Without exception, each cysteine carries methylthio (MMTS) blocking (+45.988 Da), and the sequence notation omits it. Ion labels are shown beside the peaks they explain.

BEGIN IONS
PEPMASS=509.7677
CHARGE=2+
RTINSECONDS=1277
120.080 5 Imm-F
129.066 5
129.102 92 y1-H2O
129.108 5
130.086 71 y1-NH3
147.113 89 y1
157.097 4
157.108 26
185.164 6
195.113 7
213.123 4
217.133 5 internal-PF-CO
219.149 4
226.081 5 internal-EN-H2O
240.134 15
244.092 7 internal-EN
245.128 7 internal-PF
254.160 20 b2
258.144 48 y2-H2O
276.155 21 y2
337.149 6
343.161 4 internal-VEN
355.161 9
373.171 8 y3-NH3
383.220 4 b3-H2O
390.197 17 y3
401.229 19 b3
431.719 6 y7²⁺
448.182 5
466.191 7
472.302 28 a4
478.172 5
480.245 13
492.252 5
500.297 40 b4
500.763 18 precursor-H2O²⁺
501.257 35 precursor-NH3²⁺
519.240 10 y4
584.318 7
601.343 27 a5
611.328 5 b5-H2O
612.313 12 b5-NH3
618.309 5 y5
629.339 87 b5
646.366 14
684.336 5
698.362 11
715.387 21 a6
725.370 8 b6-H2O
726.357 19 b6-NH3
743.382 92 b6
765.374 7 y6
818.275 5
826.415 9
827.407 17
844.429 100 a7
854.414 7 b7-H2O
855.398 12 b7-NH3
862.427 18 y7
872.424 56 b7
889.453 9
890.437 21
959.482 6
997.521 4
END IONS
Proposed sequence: RPFVENEK
Confidence: near certain
Mods: none | Mass error: -3.4 ppm | Share of listed intensity explained: 82% | Backbone bonds with an ion: 7 of 7 | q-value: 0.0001 | Neutral mass: 1017.521 Da | Order taken from the database: none

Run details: The sample was prepared from Marchantia polymorpha. Protease: trypsin. The mass spectrometer used was Orbitrap Exploris 480, with HCD as the fragmentation method.